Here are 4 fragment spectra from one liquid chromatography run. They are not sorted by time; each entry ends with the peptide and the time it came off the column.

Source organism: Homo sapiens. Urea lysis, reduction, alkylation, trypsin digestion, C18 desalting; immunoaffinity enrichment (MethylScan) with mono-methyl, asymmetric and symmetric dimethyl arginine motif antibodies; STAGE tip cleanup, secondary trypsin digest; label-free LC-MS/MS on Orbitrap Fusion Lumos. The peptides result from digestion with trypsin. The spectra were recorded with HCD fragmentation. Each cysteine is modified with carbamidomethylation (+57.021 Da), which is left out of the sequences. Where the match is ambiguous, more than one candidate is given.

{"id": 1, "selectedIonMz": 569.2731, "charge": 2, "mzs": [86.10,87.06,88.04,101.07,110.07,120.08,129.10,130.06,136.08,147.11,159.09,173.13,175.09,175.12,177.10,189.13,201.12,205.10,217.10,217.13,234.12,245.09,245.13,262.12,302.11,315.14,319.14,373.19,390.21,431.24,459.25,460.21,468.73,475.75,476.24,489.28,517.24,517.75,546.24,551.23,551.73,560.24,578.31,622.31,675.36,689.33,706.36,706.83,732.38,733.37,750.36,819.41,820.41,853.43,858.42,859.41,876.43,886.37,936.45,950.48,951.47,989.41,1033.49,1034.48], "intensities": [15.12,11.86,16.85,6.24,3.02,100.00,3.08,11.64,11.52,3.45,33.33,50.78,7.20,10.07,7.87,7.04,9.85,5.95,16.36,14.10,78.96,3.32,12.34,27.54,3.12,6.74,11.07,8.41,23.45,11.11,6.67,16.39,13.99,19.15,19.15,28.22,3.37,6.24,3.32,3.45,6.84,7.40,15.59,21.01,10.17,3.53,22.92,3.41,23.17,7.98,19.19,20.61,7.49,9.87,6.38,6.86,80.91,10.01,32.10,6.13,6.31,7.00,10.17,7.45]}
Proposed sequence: NFGSGWVSNR(me) [confident]
Peaks accounted for: y1 189.13 | y3 390.21 | y4 489.28 | y5 675.36 | y6 732.38 | y7 819.41 | y8 876.43 | b2 262.12 | b3 319.14 | y3-NH3 373.19 | y8-H2O 858.42 | y8-NH3 859.41 | b2-NH3 245.09 | b3-NH3 302.11 | a1 87.06 | a2 234.12 | FG-CO internal 177.10 | FG internal 205.10 | immonium F 120.08 | immonium W 159.09
RT: 37.7 min

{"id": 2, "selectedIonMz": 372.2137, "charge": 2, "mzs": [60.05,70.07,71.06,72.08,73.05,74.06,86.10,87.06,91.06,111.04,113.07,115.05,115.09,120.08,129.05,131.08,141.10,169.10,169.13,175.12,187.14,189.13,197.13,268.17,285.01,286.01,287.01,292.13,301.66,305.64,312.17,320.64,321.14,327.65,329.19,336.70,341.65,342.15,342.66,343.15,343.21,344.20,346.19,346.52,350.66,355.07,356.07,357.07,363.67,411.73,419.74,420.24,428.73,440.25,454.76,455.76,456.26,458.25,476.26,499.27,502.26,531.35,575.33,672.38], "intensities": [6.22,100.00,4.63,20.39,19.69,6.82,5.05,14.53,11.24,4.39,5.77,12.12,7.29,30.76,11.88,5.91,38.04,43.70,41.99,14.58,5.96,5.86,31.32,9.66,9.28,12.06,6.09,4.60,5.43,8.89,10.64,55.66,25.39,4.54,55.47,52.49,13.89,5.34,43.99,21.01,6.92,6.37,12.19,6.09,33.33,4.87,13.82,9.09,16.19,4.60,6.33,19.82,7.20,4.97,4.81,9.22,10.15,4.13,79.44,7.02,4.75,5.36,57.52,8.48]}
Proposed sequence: APVFPGR [confident]
Peaks accounted for: y1 175.12 | y3 329.19 | y4 476.26 | y5 575.33 | y6 672.38 | y6++ 336.70 | b2 169.10 | b3 268.17 | y3-NH3 312.17 | y4-H2O 458.25 | a2 141.10 | PV-CO internal 169.13 | PV internal 197.13 | PVF internal 344.20 | immonium P 70.07 | immonium V 72.08 | immonium F 120.08
RT: 22.6 min

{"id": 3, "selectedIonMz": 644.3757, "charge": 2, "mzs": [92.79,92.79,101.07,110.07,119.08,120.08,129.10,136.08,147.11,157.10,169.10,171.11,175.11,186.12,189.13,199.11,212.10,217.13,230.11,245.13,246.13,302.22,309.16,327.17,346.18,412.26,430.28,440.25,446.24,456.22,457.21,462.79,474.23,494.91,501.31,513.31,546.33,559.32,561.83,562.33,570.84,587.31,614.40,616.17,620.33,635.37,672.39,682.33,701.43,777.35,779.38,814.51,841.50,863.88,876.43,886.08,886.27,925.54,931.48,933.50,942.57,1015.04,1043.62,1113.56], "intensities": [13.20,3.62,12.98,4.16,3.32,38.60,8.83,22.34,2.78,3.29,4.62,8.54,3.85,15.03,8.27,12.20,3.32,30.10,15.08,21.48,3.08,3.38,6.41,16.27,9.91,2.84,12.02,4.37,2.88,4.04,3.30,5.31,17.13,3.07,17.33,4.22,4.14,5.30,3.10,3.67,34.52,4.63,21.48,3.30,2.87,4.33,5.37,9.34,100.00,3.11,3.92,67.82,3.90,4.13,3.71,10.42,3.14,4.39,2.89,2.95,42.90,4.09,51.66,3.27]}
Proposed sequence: FPTQISLAQLR(me) [confident]
Peaks accounted for: y1 189.13 | y2 302.22 | y3 430.28 | y4 501.31 | y5 614.40 | y6 701.43 | y7 814.51 | y8 942.57 | y9 1043.62 | y10++ 570.84 | b2 245.13 | b3 346.18 | b4 474.23 | b5 587.31 | y8-NH3 925.54 | y8-H2O++ 462.79 | y9-H2O++ 513.31 | y10-H2O++ 561.83 | y10-NH3++ 562.33 | b4-H2O 456.22 | a2 217.13 | a4 446.24 | a5 559.32 | prec-H2O++ 635.37 | PT-CO internal 171.11 | PT internal 199.11 | TQ-H2O internal 212.10 | TQ internal 230.11 | PTQ internal 327.17 | PTQI internal 440.25 | immonium Q 101.07 | immonium F 120.08
RT: 59.1 min

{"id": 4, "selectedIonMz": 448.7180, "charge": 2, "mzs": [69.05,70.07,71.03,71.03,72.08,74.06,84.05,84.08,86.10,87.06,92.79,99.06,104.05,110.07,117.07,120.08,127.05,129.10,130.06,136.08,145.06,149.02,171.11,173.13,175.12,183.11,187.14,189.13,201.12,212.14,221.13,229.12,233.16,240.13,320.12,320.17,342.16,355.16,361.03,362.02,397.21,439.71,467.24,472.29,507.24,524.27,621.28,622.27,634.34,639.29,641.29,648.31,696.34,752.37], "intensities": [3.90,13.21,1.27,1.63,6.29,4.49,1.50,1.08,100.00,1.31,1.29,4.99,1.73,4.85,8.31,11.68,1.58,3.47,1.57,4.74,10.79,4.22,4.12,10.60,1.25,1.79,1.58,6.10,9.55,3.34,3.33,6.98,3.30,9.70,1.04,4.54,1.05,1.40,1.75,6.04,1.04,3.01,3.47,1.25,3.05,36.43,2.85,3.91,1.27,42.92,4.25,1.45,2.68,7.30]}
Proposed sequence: GSLDGFMR(me) [confident]
Peaks accounted for: y1 189.13 | y2 320.17 | y3 467.24 | y4 524.27 | y5 639.29 | y6 752.37 | b2 145.06 | y4-NH3 507.24 | y5-H2O 621.28 | b2-H2O 127.05 | b3-H2O 240.13 | b4-H2O 355.16 | a2 117.07 | prec-H2O++ 439.71 | SL-CO internal 173.13 | SL-H2O internal 183.11 | SL internal 201.12 | LD internal 229.12 | DGF internal 320.12 | immonium L/I 86.10 | immonium M 104.05 | immonium F 120.08
RT: 40.7 min